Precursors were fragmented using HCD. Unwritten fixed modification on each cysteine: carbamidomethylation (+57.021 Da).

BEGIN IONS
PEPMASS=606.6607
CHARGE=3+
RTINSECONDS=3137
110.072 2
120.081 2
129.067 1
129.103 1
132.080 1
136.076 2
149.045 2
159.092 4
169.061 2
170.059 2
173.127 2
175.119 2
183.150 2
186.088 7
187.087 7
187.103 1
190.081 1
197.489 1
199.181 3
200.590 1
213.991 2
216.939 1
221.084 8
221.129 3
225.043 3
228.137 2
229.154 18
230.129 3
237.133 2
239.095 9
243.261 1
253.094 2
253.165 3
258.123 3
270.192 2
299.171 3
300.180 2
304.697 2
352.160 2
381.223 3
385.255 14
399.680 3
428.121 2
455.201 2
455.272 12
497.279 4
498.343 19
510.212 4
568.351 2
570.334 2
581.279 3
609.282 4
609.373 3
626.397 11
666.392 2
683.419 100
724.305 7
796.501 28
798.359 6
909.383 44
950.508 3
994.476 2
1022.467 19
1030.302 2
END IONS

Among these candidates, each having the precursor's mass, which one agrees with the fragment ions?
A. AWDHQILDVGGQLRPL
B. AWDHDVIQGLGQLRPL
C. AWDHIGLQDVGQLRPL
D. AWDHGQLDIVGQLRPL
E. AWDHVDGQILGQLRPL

Which one? E, AWDHVDGQILGQLRPL. Counting the matched b and y ions gives 7 for A, 10 for B, 7 for C, 7 for D and 12 for E.

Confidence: 0.99
Ion assignments: Imm-H 110.072 | Imm-W 159.092 | int(GQ) 186.088 | y(2) 229.154 | a(2) 230.129 | int(HV) 237.133 | int(DH) 253.094 | b(2) 258.123 | int(LR) 270.192 | int(GQI) 299.171 | int(DHV) 352.160 | y(3) 385.255 | int(GQLR) 455.272 | y(4) 498.343 | b(4) 510.212 | a(5) 581.279 | b(5) 609.282 | y(5)-NH3 609.373 | y(5) 626.397 | y(6)-NH3 666.392 | y(6) 683.419 | b(6) 724.305 | y(7) 796.501 | b(8) 909.383 | a(9) 994.476 | b(9) 1022.467